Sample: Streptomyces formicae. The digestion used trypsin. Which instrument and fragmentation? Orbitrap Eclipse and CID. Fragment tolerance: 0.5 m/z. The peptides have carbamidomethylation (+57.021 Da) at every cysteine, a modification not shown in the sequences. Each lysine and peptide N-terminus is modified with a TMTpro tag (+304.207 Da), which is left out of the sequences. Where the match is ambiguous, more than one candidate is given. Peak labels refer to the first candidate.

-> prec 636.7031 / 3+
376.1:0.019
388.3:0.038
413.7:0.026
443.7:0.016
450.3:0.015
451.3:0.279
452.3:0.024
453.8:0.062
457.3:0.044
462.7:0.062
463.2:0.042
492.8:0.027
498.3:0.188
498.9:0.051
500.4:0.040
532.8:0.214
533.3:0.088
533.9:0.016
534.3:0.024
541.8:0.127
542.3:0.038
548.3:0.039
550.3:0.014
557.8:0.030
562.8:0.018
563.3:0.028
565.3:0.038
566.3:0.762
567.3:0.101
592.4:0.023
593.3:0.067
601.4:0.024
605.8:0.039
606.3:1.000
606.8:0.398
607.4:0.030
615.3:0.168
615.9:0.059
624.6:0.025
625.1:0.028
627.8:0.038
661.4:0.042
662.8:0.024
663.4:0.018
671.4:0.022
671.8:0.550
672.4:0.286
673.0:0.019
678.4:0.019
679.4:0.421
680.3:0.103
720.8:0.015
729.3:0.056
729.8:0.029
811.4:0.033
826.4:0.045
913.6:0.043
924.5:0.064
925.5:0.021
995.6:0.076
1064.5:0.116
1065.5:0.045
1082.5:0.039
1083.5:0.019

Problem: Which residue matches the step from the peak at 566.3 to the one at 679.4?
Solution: The peaks are 113.1 apart, matching leucine or isoleucine (L/I) with residue mass 113.1.

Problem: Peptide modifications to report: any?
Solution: Nope.

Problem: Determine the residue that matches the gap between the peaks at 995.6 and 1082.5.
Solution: A gap of 86.9 fits serine (S), residue mass 87.0.

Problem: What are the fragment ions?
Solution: b8-H2O(2+) (606.3); y2 (566.3); b9(2+) (671.8); y3 (679.4); y1 (451.3); b7-H2O(2+) (532.8); b6(2+) (498.3); b8(2+) (615.3); b7(2+) (541.8); b7-H2O (1064.5); y3+i (680.3); y2+i (567.3); b6 (995.6); b5 (924.5); b5(2+) (462.7); b10(2+) (729.3); y4 (826.4); b7-H2O+i (1065.5); y5(2+) (457.3); y5 (913.6); y3-H2O (661.4); y2-H2O (548.3); b7 (1082.5); b4 (811.4); y6(2+) (492.8); y4(2+) (413.7); y1+i (452.3); b5+i (925.5); b7+i (1083.5)

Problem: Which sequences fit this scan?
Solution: LEYTIASFLDK, near certain

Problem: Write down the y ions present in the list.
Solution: y1, y2, y3, y4, y5 and y6.

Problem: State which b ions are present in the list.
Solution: b4, b5, b6, b7, b8, b9 and b10.

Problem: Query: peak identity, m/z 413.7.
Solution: m/z 413.7 is y4(2+): the last 4 residues (FLDK), charge 2+.

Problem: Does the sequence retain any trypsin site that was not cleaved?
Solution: Zero.